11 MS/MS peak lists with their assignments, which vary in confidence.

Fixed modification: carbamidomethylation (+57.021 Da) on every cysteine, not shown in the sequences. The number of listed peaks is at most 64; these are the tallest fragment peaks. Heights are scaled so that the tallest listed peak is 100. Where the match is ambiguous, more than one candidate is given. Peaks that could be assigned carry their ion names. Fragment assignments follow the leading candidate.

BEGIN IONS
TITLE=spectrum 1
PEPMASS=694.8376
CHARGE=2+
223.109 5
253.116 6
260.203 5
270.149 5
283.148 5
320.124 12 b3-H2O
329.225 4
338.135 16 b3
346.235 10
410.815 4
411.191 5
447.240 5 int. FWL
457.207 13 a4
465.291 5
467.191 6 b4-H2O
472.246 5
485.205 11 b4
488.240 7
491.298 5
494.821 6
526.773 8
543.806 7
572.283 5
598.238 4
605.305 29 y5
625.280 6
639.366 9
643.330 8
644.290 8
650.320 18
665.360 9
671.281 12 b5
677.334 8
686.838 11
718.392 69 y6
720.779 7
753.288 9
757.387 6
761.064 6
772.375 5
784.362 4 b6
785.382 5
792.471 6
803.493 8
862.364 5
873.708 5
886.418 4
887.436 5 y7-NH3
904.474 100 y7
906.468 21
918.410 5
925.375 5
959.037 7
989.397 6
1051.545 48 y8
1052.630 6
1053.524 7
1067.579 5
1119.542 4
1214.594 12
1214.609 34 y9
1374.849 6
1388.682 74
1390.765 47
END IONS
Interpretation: SSYFWLCNALK
Reliability: 99%
Next best: -
Explained intensity: 45%
Protein's organism: Mus musculus
Order not shown by the fragments: C7-K11

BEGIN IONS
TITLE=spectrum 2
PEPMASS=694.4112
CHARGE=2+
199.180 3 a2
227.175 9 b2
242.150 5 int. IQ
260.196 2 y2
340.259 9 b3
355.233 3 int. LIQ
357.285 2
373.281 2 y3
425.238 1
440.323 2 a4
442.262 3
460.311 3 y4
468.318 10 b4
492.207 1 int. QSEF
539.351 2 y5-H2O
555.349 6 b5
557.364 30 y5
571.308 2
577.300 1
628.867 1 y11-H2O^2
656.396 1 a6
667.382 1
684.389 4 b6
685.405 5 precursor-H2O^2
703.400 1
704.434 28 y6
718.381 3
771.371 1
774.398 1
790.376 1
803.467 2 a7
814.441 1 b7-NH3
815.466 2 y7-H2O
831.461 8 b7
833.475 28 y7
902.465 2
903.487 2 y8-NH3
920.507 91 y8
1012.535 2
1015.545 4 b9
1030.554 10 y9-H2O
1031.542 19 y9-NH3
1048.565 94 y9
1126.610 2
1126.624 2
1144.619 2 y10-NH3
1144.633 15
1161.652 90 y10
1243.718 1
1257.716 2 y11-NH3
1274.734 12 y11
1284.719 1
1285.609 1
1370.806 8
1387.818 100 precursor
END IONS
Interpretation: LLIQSEFPSLLK
Reliability: 99%
Next best: -
Explained intensity: 92%
Protein's organism: Mus musculus
Order not shown by the fragments: L11-K12

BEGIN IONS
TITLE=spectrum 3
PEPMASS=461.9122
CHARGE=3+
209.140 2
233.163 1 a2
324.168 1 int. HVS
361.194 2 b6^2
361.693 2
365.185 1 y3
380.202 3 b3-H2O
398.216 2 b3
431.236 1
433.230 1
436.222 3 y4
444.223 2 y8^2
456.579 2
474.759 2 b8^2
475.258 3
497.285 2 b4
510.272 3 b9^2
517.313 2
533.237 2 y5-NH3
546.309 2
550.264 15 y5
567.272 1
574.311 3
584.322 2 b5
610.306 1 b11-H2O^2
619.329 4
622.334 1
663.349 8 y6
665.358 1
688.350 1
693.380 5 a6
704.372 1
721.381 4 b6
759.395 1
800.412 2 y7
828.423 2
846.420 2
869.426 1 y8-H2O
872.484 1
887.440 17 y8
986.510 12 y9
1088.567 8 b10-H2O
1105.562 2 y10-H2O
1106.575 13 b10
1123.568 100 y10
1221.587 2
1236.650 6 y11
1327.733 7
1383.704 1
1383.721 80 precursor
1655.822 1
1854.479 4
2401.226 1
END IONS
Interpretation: FIHVSHLNASMK
Reliability: 99%
Next best: -
Explained intensity: 86%
Protein's organism: Mus musculus
Order not shown by the fragments: M11-K12

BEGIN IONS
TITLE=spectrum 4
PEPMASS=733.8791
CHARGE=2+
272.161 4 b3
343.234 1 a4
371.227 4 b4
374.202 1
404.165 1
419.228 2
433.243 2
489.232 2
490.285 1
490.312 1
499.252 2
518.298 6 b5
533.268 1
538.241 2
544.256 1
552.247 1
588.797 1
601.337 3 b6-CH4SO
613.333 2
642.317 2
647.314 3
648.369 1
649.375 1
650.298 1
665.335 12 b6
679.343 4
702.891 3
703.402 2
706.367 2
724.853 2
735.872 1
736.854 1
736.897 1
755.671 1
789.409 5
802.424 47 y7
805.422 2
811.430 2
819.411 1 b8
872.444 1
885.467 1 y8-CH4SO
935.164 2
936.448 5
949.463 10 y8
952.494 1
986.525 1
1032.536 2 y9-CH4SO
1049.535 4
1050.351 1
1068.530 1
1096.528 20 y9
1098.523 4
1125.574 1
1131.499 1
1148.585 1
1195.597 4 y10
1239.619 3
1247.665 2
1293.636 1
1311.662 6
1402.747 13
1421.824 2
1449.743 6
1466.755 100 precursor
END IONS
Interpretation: TGLVFM[Oxidation]PGTIQMR
Reliability: 90%
Next best: -
Explained intensity: 66%
Protein's organism: Mus musculus
Order not shown by the fragments: T1-L3, P7-G8, T9-R13

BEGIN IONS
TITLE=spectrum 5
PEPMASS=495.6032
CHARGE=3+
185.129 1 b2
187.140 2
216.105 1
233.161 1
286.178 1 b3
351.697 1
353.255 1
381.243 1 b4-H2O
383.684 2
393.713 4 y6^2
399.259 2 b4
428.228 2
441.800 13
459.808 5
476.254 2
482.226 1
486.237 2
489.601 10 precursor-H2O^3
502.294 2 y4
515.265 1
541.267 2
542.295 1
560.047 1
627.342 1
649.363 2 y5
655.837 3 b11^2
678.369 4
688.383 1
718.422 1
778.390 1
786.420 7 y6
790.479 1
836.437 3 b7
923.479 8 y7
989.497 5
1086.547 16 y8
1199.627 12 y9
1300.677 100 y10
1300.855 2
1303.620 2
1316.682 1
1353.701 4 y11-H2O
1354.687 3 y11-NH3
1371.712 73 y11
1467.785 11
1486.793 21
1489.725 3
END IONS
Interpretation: LATIYHHFLVDR
Reliability: 99%
Next best: -
Explained intensity: 73%
Protein's organism: Mus musculus
Order not shown by the fragments: L9-D11

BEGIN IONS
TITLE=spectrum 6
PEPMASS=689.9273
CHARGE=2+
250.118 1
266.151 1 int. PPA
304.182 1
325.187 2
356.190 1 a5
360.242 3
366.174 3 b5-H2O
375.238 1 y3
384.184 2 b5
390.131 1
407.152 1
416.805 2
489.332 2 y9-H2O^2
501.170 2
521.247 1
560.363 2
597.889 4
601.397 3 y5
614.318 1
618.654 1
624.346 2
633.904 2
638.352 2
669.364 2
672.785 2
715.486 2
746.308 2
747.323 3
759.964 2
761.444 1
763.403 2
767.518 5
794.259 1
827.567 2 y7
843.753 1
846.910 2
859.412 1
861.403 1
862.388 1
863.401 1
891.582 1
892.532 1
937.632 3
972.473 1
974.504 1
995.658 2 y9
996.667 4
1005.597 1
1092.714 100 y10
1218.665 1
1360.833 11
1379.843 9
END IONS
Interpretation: GGATPPALLLLLSR
Reliability: 90%
Next best: -
Explained intensity: 57%
Protein's organism: Mus musculus
Order not shown by the fragments: G1-T4, P6-A7, L12-R14

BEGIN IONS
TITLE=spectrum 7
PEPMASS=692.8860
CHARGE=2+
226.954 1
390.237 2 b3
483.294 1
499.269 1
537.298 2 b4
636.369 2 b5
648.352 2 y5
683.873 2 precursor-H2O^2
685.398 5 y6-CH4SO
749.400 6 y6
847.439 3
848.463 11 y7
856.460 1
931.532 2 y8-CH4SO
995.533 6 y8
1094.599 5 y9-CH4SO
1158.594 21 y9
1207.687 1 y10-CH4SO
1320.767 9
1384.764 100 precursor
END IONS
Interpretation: IIYFVTM[Oxidation]TKPR
Reliability: 99%
Next best: -
Explained intensity: 91%
Order not shown by the fragments: M7-R11

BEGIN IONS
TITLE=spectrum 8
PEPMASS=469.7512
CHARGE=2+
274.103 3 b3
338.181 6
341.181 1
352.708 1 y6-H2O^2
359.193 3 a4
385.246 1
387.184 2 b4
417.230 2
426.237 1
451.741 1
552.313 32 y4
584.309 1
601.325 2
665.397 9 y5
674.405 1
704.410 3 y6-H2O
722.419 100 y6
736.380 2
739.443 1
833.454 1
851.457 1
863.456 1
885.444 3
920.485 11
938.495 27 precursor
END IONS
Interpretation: DTGLYTLR
Reliability: 90%
Next best: -
Explained intensity: 83%
Order not shown by the fragments: D1-T2, Y5-R8

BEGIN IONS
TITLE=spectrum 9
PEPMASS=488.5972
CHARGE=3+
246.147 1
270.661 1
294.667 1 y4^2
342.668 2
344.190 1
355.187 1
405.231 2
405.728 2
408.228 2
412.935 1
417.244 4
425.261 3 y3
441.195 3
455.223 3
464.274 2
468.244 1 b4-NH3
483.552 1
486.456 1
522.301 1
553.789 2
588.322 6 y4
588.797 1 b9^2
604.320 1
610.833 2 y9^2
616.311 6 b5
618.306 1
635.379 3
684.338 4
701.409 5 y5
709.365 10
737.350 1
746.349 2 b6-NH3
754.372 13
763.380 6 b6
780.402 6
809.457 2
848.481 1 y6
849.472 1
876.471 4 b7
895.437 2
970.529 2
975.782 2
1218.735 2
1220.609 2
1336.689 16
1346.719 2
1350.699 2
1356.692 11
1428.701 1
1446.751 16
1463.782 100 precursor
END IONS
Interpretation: KDLQMFLYHLR
Reliability: 90%
Next best: -
Explained intensity: 51%
Protein's organism: Mus musculus
Order not shown by the fragments: K1-D2, L3-M5, L10-R11

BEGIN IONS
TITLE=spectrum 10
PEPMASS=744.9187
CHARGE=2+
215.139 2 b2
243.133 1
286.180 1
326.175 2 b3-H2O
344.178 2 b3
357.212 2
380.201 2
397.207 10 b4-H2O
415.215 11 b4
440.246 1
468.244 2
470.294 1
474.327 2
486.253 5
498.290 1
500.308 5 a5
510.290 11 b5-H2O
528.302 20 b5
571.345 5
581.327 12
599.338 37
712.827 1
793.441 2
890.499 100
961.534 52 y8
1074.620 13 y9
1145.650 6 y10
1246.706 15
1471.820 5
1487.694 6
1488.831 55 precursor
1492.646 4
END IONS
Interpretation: TIEAIEAKLMELK
Reliability: 45%
Next best: TIEAIAEKLMELK (prob. 35%)

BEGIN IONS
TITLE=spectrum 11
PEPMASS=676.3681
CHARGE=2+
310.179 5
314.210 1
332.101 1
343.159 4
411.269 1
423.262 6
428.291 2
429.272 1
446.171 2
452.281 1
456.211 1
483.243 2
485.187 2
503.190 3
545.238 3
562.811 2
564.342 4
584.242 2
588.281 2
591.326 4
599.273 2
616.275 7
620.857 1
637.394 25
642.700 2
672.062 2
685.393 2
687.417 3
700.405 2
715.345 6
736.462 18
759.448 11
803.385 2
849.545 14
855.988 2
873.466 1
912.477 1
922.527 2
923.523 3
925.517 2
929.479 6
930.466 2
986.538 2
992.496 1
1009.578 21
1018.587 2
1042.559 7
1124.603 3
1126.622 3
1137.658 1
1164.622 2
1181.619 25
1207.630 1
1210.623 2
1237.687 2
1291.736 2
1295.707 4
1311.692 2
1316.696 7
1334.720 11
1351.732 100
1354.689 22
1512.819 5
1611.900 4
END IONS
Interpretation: no confident match

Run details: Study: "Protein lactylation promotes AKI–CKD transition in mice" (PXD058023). The sample originates from Mus musculus. The study asks whether protein lactylation drives the transition from acute kidney injury to chronic kidney disease in mice. Severe and moderate ischemic AKI models (35 or 25 min bilateral renal ischemia) were compared, and the lactylome of kidney tissue was profiled over time after injury. The proteins underwent trypsin digestion. Spectrometer: timsTOF Pro. Multiply charged fragments may be listed at their singly charged m/z, since the data were charge-deconvoluted.